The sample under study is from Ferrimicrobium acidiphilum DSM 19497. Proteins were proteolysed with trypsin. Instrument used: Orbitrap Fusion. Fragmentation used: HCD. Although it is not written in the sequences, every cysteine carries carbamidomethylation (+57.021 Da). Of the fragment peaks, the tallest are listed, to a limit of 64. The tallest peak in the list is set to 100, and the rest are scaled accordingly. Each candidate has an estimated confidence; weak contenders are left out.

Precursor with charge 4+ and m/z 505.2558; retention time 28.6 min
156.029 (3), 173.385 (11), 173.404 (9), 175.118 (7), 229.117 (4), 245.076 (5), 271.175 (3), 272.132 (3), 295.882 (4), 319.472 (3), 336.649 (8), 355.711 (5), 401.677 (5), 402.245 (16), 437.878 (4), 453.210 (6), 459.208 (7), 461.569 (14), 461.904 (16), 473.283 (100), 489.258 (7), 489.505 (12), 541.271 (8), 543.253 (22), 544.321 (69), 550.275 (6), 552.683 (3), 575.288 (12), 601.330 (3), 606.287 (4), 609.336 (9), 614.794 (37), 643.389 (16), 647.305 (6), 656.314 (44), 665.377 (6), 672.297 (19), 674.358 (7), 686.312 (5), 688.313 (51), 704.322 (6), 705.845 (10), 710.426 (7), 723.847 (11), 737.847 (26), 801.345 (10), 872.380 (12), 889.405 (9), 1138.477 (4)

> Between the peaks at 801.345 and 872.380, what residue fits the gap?
It works out to 71.035, which fits alanine (A) (residue mass 71.037).

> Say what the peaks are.
y1 +R at 175.118; y3 +NL at 402.245; y4 +A at 473.283; y5 +A at 544.321; y6 +V at 643.389; y11++ at 609.336; b5 at 543.253; b5++ at 272.132; b6 +E at 672.297; b6++ at 336.649; b7 +E at 801.345; b8 +A at 872.380; b10++ +KV at 550.275; b11++ +E at 614.794; b12++ +M(ox) at 688.313; b12+++ at 459.208; b13++ +V at 737.847; y2-NH3 at 271.175; b10-H2O++ at 541.271; b11-NH3++ at 606.287; precursor-CH4SO++++ at 489.258; int(VE) at 229.117; int(DE) at 245.076; precursor-CH4SO++++ isotope at 489.505

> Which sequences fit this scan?
VRDGDEEAKVEM(ox)VAANLR (prob. 99%)

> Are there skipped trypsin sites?
Total missed: 2 (after R2 and K9).

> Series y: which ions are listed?
y1, y3, y4, y5, y6 and y11.

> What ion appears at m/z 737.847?
The ion observed at m/z 737.847 is b13++. It represents the first 13 residues (VRDGDEEAKVEMV), charge 2+.